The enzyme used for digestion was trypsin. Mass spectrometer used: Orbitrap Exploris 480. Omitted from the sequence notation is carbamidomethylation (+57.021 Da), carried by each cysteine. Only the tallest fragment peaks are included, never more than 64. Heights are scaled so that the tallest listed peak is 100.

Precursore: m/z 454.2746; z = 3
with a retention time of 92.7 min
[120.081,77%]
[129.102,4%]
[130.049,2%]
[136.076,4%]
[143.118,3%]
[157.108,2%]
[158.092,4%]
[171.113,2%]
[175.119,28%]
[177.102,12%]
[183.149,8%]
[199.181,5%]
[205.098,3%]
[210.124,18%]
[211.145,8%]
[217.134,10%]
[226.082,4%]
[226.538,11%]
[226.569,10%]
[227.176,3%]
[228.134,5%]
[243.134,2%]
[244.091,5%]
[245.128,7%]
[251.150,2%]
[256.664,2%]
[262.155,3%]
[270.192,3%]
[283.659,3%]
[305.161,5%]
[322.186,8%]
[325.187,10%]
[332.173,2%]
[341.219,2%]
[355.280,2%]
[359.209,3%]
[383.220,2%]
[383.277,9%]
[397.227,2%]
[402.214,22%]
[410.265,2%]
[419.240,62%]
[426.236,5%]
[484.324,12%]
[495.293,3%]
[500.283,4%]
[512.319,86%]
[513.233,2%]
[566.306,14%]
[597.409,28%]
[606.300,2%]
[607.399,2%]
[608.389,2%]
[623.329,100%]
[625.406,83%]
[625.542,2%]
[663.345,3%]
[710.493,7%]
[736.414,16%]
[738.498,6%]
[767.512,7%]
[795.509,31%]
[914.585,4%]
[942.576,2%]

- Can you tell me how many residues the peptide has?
  Its length is 11 residues.

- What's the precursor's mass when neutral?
  First m/z − 1.00728, then × 3: 1359.802 Da.

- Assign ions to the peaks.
  175.12 (y1), 322.19 (y2), 419.24 (y3), 210.12 (y3(2+)), 566.31 (y4), 283.66 (y4(2+)), 623.33 (y5), 736.41 (y6), 270.19 (b2), 383.28 (b3), 512.32 (b4), 256.66 (b4(2+)), 625.41 (b5), 795.51 (b7), 942.58 (b8), 157.11 (y1-H2O), 158.09 (y1-NH3), 305.16 (y2-NH3), 402.21 (y3-NH3), 606.30 (y5-NH3), 495.29 (b4-NH3), 355.28 (a3), 484.32 (a4), 597.41 (a5), 767.51 (a7), 914.59 (a8), 143.12 (internal LG-CO), 171.11 (internal LG), 177.10 (internal GF-CO), 199.18 (internal LL-CO), 205.10 (internal GF), 217.13 (internal FP-CO), 227.18 (internal LL), 243.13 (internal LE), 245.13 (internal FP), 120.08 (imm F)

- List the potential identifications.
  RLLELLGFPFR, very strong, 99%

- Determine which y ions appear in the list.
  y1, y2, y3, y4, y5 and y6.

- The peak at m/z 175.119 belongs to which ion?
  It is y1 at m/z 175.119: the last residue (R), charge 1+.

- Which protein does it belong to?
  Large ribosomal subunit protein uL5 (rplE, H9UD85), residues 172 to 182.

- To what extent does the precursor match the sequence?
  Error -0.5 ppm vs. calculated m/z 454.2748.